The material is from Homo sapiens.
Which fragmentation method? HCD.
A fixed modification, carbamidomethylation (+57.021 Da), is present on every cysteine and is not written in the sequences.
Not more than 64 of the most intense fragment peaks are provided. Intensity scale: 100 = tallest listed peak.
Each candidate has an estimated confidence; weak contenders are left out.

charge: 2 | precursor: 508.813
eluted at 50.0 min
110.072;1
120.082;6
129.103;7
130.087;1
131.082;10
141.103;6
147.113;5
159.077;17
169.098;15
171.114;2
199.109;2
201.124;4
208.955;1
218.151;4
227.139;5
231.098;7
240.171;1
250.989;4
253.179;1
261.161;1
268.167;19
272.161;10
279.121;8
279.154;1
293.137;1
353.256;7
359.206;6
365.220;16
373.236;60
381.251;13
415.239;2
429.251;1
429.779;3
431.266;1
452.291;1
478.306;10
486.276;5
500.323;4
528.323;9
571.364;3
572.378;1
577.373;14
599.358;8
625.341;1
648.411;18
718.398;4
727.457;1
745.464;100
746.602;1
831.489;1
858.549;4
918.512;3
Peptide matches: {"SAIPAVIFAK": 0.99}
PTMs: none | Elemental formula: C49H81N11O12 | Intensity explained: 83% | Protein match: Secernin-2 (SCRN2, Q96FV2) | Residues: 22-31 | Organism: Homo sapiens | Observed mass: 1015.611 Da
Peak annotations:
120.082	imm. F
129.103	y(1)-H2O
130.087	y(1)-NH3
131.082	a(2)
141.103	internal-PA-CO
147.113	y(1)
159.077	b(2)
169.098	internal-PA
171.114	internal-AV
201.124	y(2)-NH3
218.151	y(2)
261.161	internal-IF
268.167	internal-PAV
272.161	b(3)
365.220	y(3)
373.236	y(7)^2
381.251	internal-IPAV
429.779	y(8)^2
431.266	internal-AVIF
478.306	y(4)
528.323	internal-PAVIF
577.373	y(5)
599.358	internal-PAVIFA
648.411	y(6)
745.464	y(7)
858.549	y(8)